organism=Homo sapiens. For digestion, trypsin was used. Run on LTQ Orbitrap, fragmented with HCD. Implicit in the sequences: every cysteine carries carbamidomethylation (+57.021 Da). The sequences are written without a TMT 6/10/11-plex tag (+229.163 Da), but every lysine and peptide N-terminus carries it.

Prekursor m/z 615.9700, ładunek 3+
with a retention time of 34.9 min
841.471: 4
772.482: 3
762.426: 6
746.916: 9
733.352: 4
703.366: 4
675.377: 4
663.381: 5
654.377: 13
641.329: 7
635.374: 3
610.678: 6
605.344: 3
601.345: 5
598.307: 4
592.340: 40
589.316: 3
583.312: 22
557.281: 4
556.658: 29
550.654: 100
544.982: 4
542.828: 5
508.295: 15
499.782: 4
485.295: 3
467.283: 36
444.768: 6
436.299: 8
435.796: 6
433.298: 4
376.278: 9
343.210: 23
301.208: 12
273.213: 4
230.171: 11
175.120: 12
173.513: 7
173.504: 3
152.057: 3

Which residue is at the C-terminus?
R (arginine).

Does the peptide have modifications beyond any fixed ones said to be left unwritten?
Yes, the peptide carries phosphorylation on S3 and phosphorylation on S12.

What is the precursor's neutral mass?
Result 1844.888 Da; calc: (m/z − 1.00728) × 3.

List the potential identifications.
APS(ph)PAPRPVPGS(ph)PAR
Confidence in the match: 99%

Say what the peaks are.
175.120 is y1, 230.171 is tag ion, 273.213 is a1, 301.208 is b1, 343.210 is y3, 444.768 is b7-H3PO4++, 467.283 is b3-H3PO4, 508.295 is y10-H3PO4++, 542.828 is b9-H3PO4++, 557.281 is y10++, 583.312 is p-H3PO4+++, 592.340 is y12-H3PO4++, 635.374 is b5-H3PO4, 641.329 is y12++, 703.366 is b12-H3PO4++, 733.352 is b5, 762.426 is y8-H3PO4

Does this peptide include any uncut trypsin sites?
None.